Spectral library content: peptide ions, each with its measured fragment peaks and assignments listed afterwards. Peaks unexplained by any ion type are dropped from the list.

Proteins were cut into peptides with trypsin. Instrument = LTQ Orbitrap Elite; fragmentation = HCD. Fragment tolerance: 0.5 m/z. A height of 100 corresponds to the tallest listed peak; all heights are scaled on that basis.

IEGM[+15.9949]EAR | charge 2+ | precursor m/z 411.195
158.07 4 y1-NH3
175.12 15 y1
215.16 87 a2
243.10 34 b2
246.22 37 y2
300.17 6 b3
375.19 13 y3
376.13 4 y3 13C
429.18 5 b4-H2O
522.24 5 y4
558.21 4 b5-H2O
561.26 4 y5-H2O
579.31 100 y5
580.30 24 y5 13C
690.32 9 y6-H2O
708.34 73 y6
709.30 27 y6 13C
Match confidence: 99%

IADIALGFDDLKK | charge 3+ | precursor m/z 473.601
129.13 19 y1-H2O
147.13 8 y1
157.12 54 a2
185.17 33 b2
272.21 4 a3
275.27 14 y2
299.40 5 b6^2+
300.15 72 b3
383.31 7 y6^2+
388.30 12 y3
389.28 4 y3 13C
411.61 11 y7^2+
413.24 10 b4
468.30 13 y8^2+
484.24 13 b5
503.50 26 y4
560.65 13 y10^2+
617.78 8 y11^2+
618.45 28 y5
619.36 6 y5 13C
653.44 17 y12^2+
765.46 15 y6
766.41 5 y6 13C
804.47 4 y7-H2O
822.50 100 y7
823.47 38 y7 13C
935.57 47 y8
936.59 20 y8 13C
1006.60 44 y9
1007.66 20 y9 13C
Match confidence: 99%